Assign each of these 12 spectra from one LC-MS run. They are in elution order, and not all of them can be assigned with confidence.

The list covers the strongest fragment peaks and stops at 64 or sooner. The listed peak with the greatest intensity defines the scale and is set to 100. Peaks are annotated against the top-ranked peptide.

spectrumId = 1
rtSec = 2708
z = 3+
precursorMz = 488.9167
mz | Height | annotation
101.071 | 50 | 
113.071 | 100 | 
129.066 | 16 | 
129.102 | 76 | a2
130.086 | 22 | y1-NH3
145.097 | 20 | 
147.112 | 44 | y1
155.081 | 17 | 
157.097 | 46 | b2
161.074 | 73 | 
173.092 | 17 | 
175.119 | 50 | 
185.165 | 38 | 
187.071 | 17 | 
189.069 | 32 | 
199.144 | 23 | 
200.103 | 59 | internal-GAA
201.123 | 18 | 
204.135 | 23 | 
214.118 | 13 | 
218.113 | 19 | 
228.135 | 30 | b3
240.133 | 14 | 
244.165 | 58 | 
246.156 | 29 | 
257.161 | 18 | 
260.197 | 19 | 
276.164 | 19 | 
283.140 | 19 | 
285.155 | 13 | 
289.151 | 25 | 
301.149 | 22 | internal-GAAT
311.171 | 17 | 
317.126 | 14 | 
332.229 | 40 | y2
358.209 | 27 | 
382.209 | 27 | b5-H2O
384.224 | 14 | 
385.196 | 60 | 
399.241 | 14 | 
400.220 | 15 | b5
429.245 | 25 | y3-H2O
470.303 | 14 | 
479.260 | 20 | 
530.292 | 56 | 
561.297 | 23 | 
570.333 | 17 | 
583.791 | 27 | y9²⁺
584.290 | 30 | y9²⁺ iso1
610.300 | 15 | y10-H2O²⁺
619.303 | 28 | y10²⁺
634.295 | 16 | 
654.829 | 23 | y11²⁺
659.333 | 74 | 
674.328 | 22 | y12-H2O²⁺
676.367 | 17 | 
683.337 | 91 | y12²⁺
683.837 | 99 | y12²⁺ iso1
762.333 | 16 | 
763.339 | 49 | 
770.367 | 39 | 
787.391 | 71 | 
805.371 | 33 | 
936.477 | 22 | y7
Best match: VGAATETEMKDK(cam)K [65%]

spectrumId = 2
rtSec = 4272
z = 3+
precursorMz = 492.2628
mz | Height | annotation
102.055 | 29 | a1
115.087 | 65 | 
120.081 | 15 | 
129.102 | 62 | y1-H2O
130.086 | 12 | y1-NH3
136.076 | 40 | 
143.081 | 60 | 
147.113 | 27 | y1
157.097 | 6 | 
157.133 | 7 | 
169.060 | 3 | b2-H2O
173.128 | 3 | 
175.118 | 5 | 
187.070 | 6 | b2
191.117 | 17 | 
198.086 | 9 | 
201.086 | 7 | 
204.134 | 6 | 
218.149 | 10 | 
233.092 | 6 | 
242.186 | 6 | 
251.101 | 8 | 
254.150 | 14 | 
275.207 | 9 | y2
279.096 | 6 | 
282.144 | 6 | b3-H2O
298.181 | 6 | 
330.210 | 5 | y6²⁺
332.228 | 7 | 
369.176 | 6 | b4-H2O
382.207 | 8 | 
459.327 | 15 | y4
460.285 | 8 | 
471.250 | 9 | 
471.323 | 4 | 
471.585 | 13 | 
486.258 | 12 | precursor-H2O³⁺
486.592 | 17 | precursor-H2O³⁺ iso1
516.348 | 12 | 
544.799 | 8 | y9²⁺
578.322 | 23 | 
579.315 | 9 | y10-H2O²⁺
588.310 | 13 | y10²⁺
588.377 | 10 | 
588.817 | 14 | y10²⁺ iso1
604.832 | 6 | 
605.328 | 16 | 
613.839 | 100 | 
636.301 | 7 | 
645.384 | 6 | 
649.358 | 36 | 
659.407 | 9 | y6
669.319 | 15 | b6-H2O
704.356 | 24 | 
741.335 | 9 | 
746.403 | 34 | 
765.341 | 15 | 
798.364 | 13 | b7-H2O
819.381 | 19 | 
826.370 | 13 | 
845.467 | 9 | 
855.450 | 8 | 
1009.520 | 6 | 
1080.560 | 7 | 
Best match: EGISK(cam)DEAEALKK [35%]; EGISKDE(cam)AEALKK [25%]; EGISKD(cam)EAEALKK [15%]
The doubt is over which residue is modified.

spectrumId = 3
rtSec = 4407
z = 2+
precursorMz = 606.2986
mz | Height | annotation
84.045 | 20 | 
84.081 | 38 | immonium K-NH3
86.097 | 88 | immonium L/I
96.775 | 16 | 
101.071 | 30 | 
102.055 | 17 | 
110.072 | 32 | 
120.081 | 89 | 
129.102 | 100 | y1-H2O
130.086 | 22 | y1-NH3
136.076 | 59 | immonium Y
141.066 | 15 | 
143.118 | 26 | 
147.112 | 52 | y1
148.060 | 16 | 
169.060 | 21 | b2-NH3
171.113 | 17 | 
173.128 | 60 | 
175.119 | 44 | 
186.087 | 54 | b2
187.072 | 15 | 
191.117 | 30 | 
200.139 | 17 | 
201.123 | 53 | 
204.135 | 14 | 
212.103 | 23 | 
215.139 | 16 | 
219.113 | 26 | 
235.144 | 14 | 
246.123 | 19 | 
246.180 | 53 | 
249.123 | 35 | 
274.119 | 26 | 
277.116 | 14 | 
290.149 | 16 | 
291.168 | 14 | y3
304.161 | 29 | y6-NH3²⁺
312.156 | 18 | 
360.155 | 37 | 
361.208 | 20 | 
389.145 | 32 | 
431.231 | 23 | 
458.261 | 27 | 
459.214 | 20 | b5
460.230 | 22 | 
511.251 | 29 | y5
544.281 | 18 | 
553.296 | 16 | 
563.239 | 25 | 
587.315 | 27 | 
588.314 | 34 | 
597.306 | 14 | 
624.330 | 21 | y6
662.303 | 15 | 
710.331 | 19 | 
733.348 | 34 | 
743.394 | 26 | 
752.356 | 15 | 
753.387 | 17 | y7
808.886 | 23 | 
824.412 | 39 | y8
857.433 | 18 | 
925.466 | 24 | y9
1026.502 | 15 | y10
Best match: ANTTAQ(deam)IGYGSK [99%]

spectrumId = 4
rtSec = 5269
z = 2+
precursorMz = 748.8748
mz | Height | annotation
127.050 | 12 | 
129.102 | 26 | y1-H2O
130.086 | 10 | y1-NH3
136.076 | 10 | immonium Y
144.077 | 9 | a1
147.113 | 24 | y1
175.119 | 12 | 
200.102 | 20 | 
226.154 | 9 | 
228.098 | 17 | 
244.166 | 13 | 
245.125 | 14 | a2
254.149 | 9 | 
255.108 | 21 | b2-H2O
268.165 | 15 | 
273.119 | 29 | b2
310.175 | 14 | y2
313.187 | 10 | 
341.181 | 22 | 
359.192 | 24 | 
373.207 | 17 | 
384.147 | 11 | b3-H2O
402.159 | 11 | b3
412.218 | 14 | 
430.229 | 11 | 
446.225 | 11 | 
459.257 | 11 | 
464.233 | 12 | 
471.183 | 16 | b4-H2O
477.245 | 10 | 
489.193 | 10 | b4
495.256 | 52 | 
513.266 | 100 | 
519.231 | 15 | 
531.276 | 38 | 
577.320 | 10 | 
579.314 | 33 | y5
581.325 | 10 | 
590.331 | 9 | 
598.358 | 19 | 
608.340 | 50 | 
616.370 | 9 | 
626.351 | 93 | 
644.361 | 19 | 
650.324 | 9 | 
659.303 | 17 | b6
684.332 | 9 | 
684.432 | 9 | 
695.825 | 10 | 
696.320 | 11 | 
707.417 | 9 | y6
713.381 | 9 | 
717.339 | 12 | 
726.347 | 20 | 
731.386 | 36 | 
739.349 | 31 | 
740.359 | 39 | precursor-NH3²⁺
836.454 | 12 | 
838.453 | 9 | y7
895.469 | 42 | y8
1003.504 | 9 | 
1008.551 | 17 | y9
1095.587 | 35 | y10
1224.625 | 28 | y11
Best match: (cam)-NTESLGMKPTAYK [70%]

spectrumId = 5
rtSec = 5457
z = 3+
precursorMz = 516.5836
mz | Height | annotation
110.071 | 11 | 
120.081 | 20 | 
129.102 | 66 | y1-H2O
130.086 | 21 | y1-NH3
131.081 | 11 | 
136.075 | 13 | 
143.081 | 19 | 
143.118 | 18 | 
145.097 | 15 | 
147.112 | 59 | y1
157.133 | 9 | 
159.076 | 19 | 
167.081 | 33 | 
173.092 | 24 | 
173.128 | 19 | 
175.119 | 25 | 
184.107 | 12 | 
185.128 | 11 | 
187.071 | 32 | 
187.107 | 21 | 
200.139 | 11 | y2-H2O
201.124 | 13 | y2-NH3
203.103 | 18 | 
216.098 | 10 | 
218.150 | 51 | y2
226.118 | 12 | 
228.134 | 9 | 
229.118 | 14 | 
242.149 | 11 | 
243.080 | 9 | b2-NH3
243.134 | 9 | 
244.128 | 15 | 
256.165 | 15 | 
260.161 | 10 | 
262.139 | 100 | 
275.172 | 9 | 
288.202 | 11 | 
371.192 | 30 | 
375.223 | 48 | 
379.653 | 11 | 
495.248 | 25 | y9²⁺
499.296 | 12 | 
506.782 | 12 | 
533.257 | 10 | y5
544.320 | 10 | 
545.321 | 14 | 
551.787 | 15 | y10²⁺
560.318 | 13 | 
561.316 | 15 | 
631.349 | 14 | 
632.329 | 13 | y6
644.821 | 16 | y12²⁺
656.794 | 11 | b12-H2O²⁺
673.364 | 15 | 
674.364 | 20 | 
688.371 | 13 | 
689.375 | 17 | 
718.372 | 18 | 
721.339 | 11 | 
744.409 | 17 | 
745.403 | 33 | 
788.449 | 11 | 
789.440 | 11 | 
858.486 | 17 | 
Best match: QMGELGDK(cam)VEADAK [55%]; QMGELGD(cam)KVEADAK [15%]
The doubt is over which residue is modified.

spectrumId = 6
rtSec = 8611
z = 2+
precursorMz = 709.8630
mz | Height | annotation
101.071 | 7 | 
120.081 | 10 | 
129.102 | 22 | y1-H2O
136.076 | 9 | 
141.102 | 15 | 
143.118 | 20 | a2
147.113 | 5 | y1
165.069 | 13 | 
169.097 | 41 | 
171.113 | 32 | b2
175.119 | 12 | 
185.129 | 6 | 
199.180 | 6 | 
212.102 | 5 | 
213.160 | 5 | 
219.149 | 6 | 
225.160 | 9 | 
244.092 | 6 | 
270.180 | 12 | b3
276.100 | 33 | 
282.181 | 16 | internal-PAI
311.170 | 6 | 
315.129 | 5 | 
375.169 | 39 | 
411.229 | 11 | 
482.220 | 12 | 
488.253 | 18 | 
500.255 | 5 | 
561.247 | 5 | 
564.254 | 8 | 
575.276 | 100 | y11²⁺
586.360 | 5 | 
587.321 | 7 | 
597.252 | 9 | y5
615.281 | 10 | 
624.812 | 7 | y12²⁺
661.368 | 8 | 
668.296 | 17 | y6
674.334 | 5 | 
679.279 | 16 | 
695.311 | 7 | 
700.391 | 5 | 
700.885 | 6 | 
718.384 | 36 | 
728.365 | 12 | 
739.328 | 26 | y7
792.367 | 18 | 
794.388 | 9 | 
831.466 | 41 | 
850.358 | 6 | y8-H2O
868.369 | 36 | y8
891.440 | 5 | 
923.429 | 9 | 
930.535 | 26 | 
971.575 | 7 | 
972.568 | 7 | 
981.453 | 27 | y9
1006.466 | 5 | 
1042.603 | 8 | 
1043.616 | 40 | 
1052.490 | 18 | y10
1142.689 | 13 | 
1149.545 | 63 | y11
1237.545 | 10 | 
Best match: GLVPAIEAADAM(diox)TK [90%]

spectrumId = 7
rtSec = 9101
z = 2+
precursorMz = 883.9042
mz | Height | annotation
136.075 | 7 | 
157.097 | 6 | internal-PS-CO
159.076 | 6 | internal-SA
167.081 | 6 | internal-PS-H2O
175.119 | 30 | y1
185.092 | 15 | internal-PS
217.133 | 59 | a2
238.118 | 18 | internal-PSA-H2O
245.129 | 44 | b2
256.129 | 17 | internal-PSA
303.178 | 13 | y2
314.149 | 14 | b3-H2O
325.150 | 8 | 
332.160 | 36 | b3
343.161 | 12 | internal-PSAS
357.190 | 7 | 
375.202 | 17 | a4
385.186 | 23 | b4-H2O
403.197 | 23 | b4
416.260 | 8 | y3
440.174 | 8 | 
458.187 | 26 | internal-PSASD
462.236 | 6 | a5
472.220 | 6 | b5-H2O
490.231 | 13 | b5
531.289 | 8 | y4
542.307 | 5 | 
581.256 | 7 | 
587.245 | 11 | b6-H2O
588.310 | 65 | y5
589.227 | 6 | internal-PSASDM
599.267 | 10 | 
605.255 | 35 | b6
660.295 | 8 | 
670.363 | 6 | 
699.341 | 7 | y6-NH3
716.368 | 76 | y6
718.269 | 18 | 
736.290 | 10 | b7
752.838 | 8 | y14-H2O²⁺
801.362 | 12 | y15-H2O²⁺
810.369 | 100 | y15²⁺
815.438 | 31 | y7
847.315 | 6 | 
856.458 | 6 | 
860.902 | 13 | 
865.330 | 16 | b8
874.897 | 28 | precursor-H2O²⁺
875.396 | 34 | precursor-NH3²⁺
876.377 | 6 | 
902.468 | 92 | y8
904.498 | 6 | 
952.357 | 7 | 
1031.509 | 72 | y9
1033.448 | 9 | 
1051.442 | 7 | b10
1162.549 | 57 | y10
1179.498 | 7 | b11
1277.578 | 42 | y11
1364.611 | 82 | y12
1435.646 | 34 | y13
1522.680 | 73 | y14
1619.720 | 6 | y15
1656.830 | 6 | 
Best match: FPSASDMESVQGS(fo)IQR [90%]

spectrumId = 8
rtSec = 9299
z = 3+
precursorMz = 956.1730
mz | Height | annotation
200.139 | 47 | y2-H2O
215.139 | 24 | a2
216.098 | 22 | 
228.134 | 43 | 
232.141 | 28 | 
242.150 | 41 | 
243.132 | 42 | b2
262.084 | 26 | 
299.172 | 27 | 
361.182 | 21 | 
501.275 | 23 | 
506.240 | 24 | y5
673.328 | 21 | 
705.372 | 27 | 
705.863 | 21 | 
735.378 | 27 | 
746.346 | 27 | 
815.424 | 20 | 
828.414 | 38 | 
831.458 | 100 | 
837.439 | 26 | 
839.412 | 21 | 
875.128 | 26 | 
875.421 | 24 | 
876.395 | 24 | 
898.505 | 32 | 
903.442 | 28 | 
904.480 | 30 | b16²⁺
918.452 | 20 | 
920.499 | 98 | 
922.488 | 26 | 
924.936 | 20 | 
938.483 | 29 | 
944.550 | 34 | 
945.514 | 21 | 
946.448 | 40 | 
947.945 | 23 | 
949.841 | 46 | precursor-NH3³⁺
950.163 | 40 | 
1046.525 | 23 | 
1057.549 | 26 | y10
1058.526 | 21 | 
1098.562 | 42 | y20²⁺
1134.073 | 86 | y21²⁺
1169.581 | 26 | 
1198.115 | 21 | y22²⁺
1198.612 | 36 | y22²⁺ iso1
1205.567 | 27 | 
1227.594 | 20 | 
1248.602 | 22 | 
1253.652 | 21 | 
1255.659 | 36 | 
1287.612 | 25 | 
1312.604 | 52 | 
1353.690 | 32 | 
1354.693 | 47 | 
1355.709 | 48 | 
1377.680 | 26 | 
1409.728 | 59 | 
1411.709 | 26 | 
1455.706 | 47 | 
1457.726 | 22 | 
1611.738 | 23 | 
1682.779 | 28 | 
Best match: LEINKAEETIRPLANDQNPLVC(cam)GAAK as its M+2 isotope [60%]

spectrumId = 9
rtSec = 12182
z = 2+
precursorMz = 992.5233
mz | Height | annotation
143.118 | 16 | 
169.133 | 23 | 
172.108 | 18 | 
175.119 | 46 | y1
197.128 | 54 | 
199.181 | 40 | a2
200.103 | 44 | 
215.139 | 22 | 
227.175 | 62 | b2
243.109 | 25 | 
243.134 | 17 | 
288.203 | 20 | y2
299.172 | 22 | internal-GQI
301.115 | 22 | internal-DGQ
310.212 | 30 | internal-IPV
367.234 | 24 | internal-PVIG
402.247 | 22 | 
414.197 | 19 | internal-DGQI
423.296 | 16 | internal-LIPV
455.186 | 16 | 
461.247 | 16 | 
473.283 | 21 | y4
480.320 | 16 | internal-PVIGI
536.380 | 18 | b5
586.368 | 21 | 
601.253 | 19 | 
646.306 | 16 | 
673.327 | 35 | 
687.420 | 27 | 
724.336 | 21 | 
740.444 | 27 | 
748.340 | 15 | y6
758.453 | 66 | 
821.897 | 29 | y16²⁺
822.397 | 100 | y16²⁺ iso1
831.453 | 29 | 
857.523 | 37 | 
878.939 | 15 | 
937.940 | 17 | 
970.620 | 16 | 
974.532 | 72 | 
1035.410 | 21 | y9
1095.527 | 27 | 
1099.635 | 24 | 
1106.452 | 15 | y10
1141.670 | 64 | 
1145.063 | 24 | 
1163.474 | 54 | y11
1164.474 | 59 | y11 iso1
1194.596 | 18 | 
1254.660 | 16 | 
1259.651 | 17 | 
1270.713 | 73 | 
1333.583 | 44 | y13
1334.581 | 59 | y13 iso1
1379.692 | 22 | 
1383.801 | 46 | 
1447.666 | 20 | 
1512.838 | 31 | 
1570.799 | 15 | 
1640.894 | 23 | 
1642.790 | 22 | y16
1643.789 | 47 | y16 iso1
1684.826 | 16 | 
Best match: LLIPVIGIGAGDDC(cam)DGQIR as its M+2 isotope [99%]

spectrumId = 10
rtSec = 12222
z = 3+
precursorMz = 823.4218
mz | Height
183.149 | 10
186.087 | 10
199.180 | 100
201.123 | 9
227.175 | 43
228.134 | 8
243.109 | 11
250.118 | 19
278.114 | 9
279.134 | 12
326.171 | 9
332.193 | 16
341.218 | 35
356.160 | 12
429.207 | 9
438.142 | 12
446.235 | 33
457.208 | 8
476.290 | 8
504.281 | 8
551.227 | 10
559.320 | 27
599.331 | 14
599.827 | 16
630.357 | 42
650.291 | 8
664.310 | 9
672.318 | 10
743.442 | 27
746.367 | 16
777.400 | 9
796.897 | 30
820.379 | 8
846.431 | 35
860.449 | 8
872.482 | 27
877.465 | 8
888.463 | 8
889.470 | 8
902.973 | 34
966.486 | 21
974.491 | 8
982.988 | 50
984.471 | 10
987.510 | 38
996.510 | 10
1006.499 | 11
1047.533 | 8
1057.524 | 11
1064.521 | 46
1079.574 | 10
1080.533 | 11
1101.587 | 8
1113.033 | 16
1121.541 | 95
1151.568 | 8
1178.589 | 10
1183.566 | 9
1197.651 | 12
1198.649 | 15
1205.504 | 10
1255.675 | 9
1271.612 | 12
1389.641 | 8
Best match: no reliable match

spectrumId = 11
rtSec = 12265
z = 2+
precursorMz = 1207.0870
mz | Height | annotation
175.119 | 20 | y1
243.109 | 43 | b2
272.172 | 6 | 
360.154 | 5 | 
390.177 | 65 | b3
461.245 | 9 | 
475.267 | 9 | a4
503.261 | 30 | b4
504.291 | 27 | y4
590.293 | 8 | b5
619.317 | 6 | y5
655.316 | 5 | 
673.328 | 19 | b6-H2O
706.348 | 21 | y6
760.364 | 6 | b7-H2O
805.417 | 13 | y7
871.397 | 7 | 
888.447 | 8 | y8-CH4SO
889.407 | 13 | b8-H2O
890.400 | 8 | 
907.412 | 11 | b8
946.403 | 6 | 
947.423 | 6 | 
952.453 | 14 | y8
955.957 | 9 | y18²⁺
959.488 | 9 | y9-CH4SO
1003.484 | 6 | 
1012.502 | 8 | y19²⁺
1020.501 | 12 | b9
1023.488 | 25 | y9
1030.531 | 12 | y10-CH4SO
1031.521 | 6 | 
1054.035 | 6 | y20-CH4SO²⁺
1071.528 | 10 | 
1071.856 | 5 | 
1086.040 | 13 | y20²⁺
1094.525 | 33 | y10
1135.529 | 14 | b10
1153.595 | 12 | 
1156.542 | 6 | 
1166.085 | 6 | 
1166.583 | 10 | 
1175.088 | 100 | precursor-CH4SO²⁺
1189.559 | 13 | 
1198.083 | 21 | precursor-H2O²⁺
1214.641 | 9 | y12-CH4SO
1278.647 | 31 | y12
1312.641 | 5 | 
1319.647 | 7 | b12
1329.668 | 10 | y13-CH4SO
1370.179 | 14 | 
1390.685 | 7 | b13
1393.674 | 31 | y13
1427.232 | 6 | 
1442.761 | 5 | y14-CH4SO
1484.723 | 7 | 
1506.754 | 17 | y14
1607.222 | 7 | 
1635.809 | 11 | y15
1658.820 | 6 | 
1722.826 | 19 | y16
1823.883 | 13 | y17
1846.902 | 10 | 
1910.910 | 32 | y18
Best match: (cam)-GQFISTSEIDALAAM(ox)VSDSNKR [75%]

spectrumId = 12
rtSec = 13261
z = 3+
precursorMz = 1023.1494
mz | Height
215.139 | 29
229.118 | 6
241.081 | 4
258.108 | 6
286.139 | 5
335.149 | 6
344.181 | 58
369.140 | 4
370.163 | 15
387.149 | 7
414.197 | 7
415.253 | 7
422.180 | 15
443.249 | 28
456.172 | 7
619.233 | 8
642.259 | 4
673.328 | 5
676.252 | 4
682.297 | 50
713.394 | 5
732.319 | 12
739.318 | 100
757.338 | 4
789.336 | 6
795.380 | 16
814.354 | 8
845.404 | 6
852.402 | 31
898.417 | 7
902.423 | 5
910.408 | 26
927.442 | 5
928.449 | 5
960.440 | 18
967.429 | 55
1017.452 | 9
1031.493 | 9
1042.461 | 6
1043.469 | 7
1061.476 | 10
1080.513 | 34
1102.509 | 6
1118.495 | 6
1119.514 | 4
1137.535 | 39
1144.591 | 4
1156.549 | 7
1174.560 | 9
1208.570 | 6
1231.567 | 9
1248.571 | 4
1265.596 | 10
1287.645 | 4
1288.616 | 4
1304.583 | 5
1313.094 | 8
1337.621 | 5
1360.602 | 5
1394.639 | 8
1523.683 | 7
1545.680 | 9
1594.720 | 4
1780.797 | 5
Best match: no peptide assigned

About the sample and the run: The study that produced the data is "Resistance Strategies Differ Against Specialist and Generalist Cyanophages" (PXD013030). The sample: organism: Synechococcus; treatment: cyanophage infection. For digestion, trypsin was used. Spectra were recorded on Q Exactive using HCD fragmentation.